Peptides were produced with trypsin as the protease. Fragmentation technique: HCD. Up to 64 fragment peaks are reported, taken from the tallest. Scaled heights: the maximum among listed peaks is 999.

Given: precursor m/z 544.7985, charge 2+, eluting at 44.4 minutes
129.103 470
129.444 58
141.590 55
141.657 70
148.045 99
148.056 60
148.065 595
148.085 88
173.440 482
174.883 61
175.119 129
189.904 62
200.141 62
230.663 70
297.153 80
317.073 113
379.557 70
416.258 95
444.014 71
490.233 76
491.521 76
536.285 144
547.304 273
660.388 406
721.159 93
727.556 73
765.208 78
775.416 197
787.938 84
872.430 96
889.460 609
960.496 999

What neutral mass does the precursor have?
The expression (m/z − 1.00728) × 2 evaluates to 1087.582 Da.

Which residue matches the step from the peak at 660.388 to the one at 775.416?
A gap of 115.028 fits aspartate (D), residue mass 115.027.

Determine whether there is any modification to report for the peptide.
No.

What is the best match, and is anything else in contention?
1. KANDIMLQR: 99%

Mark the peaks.
y1 175.119; y3 416.258; y4 547.304; y5 660.388; y6 775.416; y7 889.460; y8 960.496; b2 200.141; y7-NH3 872.430; b3-NH3 297.153; prec-NH3(2+) 536.285

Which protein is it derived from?
Cancer-associated gene 1 protein homolog (Cage1, Q5IR70), residues 655 to 663.

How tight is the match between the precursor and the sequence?
Calculated m/z 544.7977 implies an error of +1.5 ppm.

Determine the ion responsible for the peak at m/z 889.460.
m/z 889.460: y7, the last 7 residues (NDIMLQR), charge 1+.

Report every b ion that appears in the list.
b2.